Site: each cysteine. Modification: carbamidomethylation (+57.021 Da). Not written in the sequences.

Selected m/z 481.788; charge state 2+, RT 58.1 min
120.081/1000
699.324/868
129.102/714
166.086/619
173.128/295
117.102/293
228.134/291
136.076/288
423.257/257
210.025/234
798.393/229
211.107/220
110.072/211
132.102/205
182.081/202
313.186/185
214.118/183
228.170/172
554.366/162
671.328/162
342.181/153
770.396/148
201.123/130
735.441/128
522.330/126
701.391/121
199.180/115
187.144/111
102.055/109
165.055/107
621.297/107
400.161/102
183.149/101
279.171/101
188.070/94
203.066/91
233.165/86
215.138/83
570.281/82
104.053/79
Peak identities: y1 (182.081); y3 (423.257); y4 (522.330); y6 (735.441); b2 (228.134); b3 (342.181); b2-NH3 (211.107); imm(Y) (136.076)
Top hit: VQNVVKLY
Reliability: 99%
Other possibilities: none
PTMs: none; Chemical formula: C45H75N11O12; Calculated monoisotopic mass: 961.5597 Da; Backbone bonds with an ion: 5 of 7; Protein match: AP-3 complex subunit delta-1 (AP3D1, O14617); Organism: Homo sapiens; Precursor neutral mass: 961.561 Da; Stretches of unproven order: V1-Q2, K6-L7

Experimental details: This sample is of Homo sapiens origin. Experimental condition: material: prefrontal cortex, sarkosyl-insoluble filament extract; clinical group: FTLD-TDP type C; extract: sarkosyl-insoluble, chymotrypsin digest; fraction: 1. Digestion: chymotrypsin. Spectra from Q Exactive Plus, fragmentation method HCD.